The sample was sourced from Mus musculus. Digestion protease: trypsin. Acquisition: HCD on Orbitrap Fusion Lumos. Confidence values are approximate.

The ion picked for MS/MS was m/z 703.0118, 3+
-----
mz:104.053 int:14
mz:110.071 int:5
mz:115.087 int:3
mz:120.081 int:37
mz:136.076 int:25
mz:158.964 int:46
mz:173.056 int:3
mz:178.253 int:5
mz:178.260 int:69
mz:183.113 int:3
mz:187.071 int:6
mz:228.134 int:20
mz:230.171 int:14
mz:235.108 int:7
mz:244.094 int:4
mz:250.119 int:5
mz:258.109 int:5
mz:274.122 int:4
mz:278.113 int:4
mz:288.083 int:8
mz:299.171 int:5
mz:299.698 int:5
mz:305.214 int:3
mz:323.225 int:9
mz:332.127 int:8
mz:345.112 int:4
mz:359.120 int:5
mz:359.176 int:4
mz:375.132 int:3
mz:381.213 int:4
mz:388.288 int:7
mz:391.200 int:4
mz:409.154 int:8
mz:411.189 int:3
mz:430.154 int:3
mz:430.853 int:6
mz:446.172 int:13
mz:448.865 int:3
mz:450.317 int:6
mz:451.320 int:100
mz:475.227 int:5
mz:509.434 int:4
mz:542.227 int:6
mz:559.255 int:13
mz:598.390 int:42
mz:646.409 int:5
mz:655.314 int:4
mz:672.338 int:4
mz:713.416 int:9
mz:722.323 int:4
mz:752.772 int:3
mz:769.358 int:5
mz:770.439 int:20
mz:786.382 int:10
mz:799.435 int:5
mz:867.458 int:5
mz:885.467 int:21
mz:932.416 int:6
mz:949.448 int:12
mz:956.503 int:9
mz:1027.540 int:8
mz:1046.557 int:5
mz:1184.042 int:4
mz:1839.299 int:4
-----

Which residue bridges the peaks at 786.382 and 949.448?
The step is 163.066; tyrosine (Y) has residue mass 163.063 and matches it.

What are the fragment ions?
451.320 is y1, 598.390 is y2, 299.698 is y2^2, 713.416 is y3, 770.439 is y4, 885.467 is y5, 956.503 is y6, 1027.540 is y7, 228.134 is b2, 359.176 is b3, 559.255 is b5, 672.338 is b6, 786.382 is b7, 949.448 is b8, 867.458 is y5-H2O, 542.227 is b5-NH3, 655.314 is b6-NH3, 769.358 is b7-NH3, 932.416 is b8-NH3, 173.056 is DG internal, 187.071 is AD internal, 244.094 is ADG internal, 250.119 is NY-CO internal, 258.109 is AAD internal, 274.122 is MAA internal, 278.113 is NY internal, 288.083 is DGD internal, 299.171 is AIN internal, 332.127 is MEA internal, 359.120 is ADGD internal, 375.132 is NME internal, 391.200 is INY internal, 409.154 is NYM internal, 446.172 is NMEA internal, 104.053 is imm(M), 120.081 is imm(F), 136.076 is imm(Y), 305.214 is intact tag

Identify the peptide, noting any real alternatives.
#1 LNMEAINYMAADGDFK(+304.21) 99%

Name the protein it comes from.
Galectin-1 (Lgals1, P16045), residues 113 to 128.